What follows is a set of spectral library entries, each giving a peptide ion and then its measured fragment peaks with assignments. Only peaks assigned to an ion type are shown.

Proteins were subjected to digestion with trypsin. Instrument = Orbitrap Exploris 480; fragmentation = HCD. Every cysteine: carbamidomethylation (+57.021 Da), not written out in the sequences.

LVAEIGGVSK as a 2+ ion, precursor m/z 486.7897
BEGIN PEAKS
"102.055","5" immonium E
"129.102","15" y1-18
"130.086","5" y1-17
"147.113","11" y1
"185.164","90" a2
"213.159","36" b2
"284.195","4" b3
"390.231","4" y4
"447.256","12" y5
"560.340","15" y6
"689.382","10" y7
"760.419","100" y8
"859.495","12" y9
END PEAKS
Certainty: near certain, 99%

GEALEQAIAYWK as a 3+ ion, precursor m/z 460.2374
BEGIN PEAKS
"101.071","24" immonium Q
"102.055","25" immonium E
"129.102","43" y1-18
"130.086","21" y1-17
"136.076","36" immonium Y
"147.113","42" y1
"157.133","45" int(AL-28)
"159.076","68" a2
"159.092","53" immonium W
"185.128","37" int(AL)
"187.071","69" b2
"235.108","14" int(AY)
"240.097","14" b3-18
"258.109","53" b3
"333.192","53" y2
"350.150","16" int(YW)
"442.229","22" int(ALEQ)
"496.252","21" y3
"500.237","14" b5
"567.293","100" y4
"680.374","40" y5
"682.303","14" b7-17
"699.336","11" b7
"751.415","26" y6
END PEAKS
Certainty: near certain, 99%

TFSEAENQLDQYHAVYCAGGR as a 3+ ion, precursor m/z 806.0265
BEGIN PEAKS
"101.071","5" immonium Q
"110.071","3" immonium H
"120.081","11" immonium F
"136.076","9" immonium Y
"173.093","3" int(EA-28)
"175.118","13" y1
"189.087","5" int(SE-28)
"201.087","4" int(EA)
"217.081","10" int(SE)
"221.128","100" a2
"232.140","4" y2
"244.090","5" int(EN)
"249.123","36" b2
"288.118","7" int(SEA)
"289.163","4" y3
"318.144","5" b3-18
"336.152","7" b3
"447.189","5" b4-18
"465.196","4" b4
"520.228","7" y5
"683.293","19" y6
"698.807","7" y12^2+
"755.346","10" y13^2+
"782.365","11" y7
"819.378","5" y14^2+
"853.395","17" y8
"876.396","11" y15^2+
"932.415","5" y16-17^2+
"940.918","8" y16^2+
"941.420","13" y16^2+ 13C
"976.451","13" y17^2+
"990.447","13" y9
"1031.967","4" y18-18^2+
"1040.953","4" y18^2+
"1075.959","6" y19-17^2+
"1084.485","21" y19^2+
"1153.522","7" y10
"1281.577","7" y11
"1396.611","5" y12
"1397.612","8" y12 13C
END PEAKS
Certainty: near certain, 99%